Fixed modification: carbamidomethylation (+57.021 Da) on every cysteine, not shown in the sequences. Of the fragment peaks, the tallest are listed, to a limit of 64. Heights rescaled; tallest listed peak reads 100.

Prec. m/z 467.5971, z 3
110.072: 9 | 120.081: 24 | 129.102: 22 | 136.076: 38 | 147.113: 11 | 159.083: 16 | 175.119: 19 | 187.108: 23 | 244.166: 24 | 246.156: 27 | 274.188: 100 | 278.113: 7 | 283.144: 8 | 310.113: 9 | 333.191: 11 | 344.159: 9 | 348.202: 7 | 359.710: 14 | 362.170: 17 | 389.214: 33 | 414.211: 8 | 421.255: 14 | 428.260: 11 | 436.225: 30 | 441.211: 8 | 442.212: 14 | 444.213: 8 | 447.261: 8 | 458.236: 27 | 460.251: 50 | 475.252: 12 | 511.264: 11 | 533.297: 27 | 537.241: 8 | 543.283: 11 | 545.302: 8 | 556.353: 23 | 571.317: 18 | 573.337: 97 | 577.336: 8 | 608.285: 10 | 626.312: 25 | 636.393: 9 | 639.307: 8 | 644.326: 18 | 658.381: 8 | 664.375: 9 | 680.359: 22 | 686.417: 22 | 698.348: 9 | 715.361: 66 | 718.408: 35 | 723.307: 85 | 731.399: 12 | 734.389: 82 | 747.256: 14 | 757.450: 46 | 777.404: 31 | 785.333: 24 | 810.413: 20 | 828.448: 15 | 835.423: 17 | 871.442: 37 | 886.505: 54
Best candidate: ATVDKEAILADVR
Estimated probability: 99%
PTMs: none; Calculated monoisotopic mass: 1399.7671 Da; Matched intensity: 38%; Bonds covered: 8 of 12; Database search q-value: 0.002; Precursor neutral mass: 1399.769 Da
Ions assigned: 175.119 is y1, 244.166 is a3, 274.188 is y2, 389.214 is y3, 460.251 is y4, 573.337 is y5, 626.312 is b6-H2O, 644.326 is b6, 686.417 is y6, 715.361 is b7, 757.450 is y7, 828.448 is b8, 886.505 is y8

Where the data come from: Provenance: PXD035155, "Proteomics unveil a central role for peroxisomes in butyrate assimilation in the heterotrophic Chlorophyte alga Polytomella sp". The biological source of the sample is Polytomella sp. SAG 198.80. Proteins were subjected to digestion with trypsin. For these measurements the instrument was Q Exactive HF.